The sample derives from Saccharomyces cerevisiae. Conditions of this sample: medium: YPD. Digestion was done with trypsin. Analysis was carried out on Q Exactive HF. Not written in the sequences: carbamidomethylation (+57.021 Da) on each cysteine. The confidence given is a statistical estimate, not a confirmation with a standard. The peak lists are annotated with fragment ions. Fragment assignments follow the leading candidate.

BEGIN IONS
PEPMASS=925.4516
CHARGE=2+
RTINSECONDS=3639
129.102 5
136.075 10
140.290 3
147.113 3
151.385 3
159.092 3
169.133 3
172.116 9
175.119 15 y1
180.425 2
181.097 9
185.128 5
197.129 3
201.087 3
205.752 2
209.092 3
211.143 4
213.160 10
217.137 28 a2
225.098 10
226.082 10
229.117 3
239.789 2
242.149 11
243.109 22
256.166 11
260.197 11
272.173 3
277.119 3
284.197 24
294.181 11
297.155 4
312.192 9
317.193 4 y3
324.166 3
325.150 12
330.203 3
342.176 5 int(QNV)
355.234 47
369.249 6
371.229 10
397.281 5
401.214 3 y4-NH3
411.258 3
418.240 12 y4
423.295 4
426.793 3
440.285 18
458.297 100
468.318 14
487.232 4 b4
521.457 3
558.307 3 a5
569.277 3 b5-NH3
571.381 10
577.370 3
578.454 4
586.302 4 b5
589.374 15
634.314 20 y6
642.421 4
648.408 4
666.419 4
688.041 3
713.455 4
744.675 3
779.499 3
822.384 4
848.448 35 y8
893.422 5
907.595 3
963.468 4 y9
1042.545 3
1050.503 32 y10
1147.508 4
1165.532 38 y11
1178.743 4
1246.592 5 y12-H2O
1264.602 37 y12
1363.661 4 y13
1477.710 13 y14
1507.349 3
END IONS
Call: MIQNVVDSDTISETAAR
Probability: 99%
PTMs: none
Molecular formula: C75H128N22O30S
Calculated mass: 1848.8887 Da
Precursor error: -0.1 ppm
Protein match: Heat shock protein 104 (HSP104, P31539)
Species: Saccharomyces cerevisiae
Precursor neutral mass: 1848.889 Da